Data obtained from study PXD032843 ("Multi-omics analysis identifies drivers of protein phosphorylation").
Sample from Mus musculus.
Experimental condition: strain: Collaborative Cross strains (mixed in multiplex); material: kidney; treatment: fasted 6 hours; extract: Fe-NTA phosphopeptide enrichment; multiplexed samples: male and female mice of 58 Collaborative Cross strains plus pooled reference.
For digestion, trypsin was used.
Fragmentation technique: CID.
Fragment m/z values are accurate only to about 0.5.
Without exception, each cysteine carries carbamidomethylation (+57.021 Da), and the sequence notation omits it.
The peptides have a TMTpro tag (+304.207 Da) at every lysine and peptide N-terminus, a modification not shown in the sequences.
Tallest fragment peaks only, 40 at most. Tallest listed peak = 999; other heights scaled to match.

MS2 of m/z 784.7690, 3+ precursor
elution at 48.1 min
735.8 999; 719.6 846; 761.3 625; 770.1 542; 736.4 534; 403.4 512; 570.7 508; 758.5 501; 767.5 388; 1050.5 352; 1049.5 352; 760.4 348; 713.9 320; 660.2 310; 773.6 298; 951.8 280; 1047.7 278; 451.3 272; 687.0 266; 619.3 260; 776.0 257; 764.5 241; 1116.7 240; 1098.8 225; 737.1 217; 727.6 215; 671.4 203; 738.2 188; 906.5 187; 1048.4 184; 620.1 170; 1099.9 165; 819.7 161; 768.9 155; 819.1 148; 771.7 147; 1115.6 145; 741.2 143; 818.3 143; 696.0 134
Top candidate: GQGLTGPSLPPGT[Phospho]PTRK
P(correct): 90%
Other candidates: GQGLTGPSLPPGTPT[Phospho]RK - 5%
These differ only in where the modification sits.
Modified residues: phosphorylation on T13 | Calculated monoisotopic mass: 2351.2859 Da | Precursor mass error: -0.3 ppm | Cleavages seen: 7 of 16 | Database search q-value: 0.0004 | Protein match: Peroxisomal bifunctional enzyme (Ehhadh, Q9DBM2) | Protein positions: 531-547 | Protein's organism: Mus musculus | Order not fixed by the main ion series: G1-L4, S8-L9, P10-T13, P14-R16
Peak labels for the leading candidate:
403.4 → y4^2
451.3 → y1
570.7 → y7^2 or y8-H3PO4^2
619.3 → y8^2
660.2 → b4
719.6 → y10^2
761.3 → b5
818.3 → b6
951.8 → b16^2
1115.6 → b9